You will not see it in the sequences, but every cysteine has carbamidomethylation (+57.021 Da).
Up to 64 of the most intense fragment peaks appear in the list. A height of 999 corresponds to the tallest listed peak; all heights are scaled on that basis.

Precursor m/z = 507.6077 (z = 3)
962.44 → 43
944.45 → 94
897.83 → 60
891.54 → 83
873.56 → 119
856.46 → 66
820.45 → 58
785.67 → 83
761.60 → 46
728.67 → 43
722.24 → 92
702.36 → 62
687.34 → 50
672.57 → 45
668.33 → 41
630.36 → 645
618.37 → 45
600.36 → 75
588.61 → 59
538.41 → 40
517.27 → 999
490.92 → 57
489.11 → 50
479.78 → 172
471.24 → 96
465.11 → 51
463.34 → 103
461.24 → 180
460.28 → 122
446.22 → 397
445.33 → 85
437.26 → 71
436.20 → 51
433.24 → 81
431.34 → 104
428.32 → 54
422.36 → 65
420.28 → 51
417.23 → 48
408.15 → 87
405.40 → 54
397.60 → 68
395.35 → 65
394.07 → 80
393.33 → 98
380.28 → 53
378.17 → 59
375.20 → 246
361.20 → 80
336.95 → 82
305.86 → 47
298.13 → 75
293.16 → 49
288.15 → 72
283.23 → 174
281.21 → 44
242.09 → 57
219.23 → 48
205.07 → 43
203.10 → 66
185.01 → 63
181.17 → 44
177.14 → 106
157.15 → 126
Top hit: GFTQALSDALAAVEK (confidence 99%)
Precursor mass error: +8.6 ppm; Bond coverage: 7 of 14; Precursor neutral mass: 1519.801 Da
Marked peaks: 177.14: a2, 205.07: b2, 288.15: b3-H2O, 375.20: y3, 417.23: b4-NH3, 428.32: y4-H2O, 446.22: y4, 517.27: y5, 538.41: b11^2, 618.37: b6, 630.36: y6, 687.34: b7-H2O, 820.45: b8, 891.54: b9

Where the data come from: Organism of origin: Leishmania donovani. Sample details: strain: HU3; material: promastigote cells; time: mid-logarithmic growth phase; medium: RPMI with 10% fetal bovine serum and hemin. Enzyme: trypsin. Instrument for these spectra: LTQ Orbitrap Velos. Fragment tolerance: 0.5 m/z.